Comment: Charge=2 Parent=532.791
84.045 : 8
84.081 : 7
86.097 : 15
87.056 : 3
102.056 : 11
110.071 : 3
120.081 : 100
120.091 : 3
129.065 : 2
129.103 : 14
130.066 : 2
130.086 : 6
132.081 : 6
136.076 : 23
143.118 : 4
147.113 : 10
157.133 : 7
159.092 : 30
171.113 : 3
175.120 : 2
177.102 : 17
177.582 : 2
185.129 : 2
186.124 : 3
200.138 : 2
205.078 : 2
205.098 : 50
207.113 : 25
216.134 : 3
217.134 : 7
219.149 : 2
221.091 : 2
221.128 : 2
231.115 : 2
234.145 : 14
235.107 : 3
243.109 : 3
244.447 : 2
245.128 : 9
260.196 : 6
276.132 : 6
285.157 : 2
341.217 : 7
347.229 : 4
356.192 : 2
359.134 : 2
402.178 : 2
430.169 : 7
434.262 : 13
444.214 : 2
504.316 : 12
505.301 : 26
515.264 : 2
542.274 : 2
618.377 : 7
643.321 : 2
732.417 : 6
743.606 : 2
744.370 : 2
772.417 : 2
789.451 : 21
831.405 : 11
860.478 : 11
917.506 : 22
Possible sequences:
1. FGAGNIASLSK (confidence 99%)
Molecular formula: C47H77N13O15
Calculated mass: 1063.5662 Da
Bonds covered: 10 of 10
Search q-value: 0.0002
Neutral mass: 1063.567 Da
Specificity: one end was not made by the enzyme
Matched peaks: 84.081: immonium K-NH3, 86.097: immonium L/I, 87.056: immonium N, 120.081: immonium F, 129.065: int(GA), 129.103: y1-H2O, 130.086: y1-NH3, 147.113: y1, 157.133: int(IA-CO), 177.102: a2, 185.129: int(IA), 205.098: b2, 216.134: y2-H2O, 234.145: y2, 243.109: int(AGN), 276.132: b3, 285.157: int(GNI), 347.229: y3, 356.192: int(AGNI), 430.169: b5-NH3, 434.262: y4, 505.301: y5, 542.274: b6-H2O, 618.377: y6, 732.417: y7, 772.417: y8-NH3, 789.451: y8, 860.478: y9, 917.506: y10

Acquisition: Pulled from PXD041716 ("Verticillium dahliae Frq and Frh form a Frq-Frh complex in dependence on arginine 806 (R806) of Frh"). The sample was taken from Verticillium dahliae JR2. Conditions of this sample: strain: JR2; material: mycelium; medium: simulated xylem medium; time: 2 days; extract: GFP pull-down eluate. The digestion used trypsin. MS used: Q Exactive HF. Where isotope peaks gave a fragment's charge, it was converted to its singly charged m/z.